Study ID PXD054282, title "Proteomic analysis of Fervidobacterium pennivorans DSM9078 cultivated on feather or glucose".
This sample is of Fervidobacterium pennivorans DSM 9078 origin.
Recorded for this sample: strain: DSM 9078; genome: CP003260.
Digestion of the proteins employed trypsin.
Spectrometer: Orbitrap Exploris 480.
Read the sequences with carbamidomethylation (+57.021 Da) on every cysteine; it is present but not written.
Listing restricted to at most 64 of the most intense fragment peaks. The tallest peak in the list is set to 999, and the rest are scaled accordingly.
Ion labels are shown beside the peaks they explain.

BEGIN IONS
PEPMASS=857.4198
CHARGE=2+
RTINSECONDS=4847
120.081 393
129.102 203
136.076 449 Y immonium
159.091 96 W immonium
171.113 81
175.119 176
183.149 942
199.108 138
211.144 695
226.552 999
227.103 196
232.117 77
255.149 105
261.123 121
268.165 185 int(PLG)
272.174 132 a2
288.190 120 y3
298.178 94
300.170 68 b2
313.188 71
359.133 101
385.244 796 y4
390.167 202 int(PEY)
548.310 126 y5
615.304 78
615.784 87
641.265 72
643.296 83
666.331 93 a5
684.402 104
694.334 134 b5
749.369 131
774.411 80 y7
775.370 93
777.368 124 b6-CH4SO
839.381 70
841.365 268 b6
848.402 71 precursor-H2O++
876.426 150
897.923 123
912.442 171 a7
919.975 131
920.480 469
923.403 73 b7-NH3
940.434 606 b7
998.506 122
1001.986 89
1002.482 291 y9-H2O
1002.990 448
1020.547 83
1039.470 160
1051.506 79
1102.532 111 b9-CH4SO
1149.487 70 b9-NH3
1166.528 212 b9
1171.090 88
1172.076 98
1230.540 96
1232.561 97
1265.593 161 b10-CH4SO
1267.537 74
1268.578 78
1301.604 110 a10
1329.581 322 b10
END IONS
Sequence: WLEQHM[Oxidation]VPEYPLGV (firm, 98%)
Modified residues: oxidation on M6; Elemental formula: C80H116N18O22S; Precursor error: +1.1 ppm; Backbone bonds with an ion: 7 of 13; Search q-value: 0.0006; Protein match: 2-oxoacid:ferredoxin oxidoreductase, beta subunit (Ferpe_0350, H9UAE8); Residues: 229-242; Protein's organism: Fervidobacterium pennivorans; Precursor neutral mass: 1712.825 Da; Termini: one end was not made by the enzyme; Stretches of unproven order: W1-L2, E3-H5, P8-E9, L12-V14